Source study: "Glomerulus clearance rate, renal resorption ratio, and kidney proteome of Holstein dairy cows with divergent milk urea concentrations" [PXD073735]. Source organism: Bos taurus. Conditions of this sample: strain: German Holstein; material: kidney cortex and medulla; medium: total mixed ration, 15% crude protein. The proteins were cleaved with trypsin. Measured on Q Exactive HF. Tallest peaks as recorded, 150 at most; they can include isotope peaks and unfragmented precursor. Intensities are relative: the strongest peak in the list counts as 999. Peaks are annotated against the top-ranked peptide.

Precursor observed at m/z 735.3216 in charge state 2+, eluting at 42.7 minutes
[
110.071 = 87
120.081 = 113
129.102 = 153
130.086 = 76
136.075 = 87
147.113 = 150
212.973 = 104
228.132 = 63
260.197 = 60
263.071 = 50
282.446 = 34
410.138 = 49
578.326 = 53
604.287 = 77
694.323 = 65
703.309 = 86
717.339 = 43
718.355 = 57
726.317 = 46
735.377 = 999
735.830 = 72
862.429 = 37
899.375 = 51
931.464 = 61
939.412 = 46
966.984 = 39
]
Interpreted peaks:
imm. H	110.071
imm. F	120.081
y1-H2O	129.102
y1-NH3	130.086
y1	147.113
y2	260.197
b2	263.071
b3	410.138
y5	578.326
y10(2+)	604.287
precursor-H2O(2+)	726.317
y8	931.464
Matches:
  M(+15.99)DFEHTDNGFLK (0.99)
Mods: oxidation on M1 | Precursor mass error: -0.4 ppm | Intensity explained: 35% | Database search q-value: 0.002 | From protein: Acyl-coenzyme A oxidase (ACOX2, A0AAA9TCA5) | Position in protein: 246-257 | Measured neutral mass: 1468.629 Da | Order taken from the database: M1-D2, H5-D7, N8-F10